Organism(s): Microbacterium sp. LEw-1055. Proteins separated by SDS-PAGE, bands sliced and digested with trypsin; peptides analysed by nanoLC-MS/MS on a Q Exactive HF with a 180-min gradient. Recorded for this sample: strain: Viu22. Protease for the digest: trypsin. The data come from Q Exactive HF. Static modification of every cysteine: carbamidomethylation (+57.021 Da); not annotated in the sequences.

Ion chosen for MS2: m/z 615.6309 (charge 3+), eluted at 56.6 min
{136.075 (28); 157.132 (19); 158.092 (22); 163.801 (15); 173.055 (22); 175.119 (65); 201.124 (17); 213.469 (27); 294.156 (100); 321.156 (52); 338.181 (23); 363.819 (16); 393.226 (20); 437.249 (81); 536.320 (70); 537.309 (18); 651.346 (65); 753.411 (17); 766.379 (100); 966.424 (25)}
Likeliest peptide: VGHVNATGDDLDDVVYR (0.99)
Chemical formula: C78H121N23O29
Monoisotopic mass: 1843.8701 Da
Mass error: +0.4 ppm
Matched intensity: 84%
Bond coverage: 9 of 16
Order taken from the database: V1-H3, N5-D10
Assigned peaks:
imm Y: 136.08
y(1)-NH3: 158.09
GD internal: 173.06
y(1): 175.12
b(3): 294.16
y(2)-NH3: 321.16
y(2): 338.18
b(4): 393.23
y(3): 437.25
y(4): 536.32
y(5): 651.35
y(6): 766.38
b(10): 966.42